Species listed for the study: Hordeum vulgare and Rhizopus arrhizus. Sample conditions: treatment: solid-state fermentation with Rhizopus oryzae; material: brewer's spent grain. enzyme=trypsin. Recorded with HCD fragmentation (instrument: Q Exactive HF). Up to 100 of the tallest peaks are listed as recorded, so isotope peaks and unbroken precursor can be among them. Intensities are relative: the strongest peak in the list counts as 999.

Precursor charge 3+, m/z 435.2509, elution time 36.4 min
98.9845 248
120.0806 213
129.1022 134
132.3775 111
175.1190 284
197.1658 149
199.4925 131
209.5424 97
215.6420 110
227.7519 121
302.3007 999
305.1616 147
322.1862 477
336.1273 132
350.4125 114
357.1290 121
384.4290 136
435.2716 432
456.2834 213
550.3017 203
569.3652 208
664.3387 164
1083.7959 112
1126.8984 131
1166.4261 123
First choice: KLDVLANDIFR [0.99]
Mods: none
Elemental formula: C59H98N16O17
Monoisotopic mass: 1302.7296 Da
Error: +1.0 ppm
Matched intensity: 36%
Bond coverage: 6 of 10
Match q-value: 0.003
Measured neutral mass: 1302.731 Da
Peak annotations:
- 175.1190: y1
- 322.1862: y2
- 550.3017: y4
- 664.3387: y5
- 456.2834: b4
- 569.3652: b5
- 305.1616: y2-NH3
- 120.0806: imm F